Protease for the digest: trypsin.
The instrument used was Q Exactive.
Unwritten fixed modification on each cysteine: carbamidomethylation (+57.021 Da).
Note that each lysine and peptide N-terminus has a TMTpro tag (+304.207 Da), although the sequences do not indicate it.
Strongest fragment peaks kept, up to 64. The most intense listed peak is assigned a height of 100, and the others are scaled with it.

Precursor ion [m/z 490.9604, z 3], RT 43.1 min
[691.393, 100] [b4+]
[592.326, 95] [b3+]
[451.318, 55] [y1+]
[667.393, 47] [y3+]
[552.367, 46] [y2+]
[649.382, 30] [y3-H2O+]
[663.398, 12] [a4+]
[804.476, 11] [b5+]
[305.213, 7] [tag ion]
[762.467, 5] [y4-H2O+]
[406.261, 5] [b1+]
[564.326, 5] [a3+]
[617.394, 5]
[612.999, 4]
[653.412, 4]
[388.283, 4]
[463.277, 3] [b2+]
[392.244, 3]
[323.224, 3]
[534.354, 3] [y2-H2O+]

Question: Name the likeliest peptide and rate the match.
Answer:
1. TGEVLDTK 99%

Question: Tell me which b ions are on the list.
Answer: b1, b2, b3, b4 and b5.

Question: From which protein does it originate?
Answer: Protein FAM3C (FAM3C, Q92520), residues 113 to 120.

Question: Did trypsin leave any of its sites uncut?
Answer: None were missed.

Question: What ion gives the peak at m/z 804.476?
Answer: m/z 804.476 is due to b5+, that is, the first 5 residues (TGEVL), charge 1+.